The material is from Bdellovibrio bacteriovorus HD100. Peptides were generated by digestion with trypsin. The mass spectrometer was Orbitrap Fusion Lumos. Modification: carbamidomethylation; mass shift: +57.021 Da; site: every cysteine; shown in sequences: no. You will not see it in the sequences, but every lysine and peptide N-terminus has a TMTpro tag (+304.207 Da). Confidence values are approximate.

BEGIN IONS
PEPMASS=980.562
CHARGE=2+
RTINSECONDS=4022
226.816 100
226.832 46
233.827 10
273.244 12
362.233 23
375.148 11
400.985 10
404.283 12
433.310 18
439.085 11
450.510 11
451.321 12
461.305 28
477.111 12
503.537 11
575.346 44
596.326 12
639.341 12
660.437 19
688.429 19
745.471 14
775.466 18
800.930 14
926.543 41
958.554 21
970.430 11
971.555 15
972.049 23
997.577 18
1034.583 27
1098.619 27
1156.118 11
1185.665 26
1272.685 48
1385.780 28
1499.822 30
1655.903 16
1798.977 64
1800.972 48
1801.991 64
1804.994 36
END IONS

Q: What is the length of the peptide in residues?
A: A total of 16 residues.

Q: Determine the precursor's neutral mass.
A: In daltons, 1959.109, from (m/z − 1.00728) × 2.

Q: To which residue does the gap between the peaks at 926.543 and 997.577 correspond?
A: Gap: 71.034 | Match: alanine (A) | Residue mass: 71.037

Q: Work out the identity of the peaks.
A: b1 = 362.233, a2 = 433.310, b2 = 461.305, b3 = 575.346, a4 = 660.437, b4 = 688.429, b5 = 775.466, y8 = 926.543, prec-18(2+) = 971.555, prec-17(2+) = 972.049, y9 = 997.577, b8 = 1034.583, y10 = 1098.619, y11 = 1185.665, y12 = 1272.685, y13 = 1385.780, y14 = 1499.822, b14-17 = 1655.903

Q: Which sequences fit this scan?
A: GVNISSTAPTVNQVLR [99%]

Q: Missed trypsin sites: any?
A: Zero.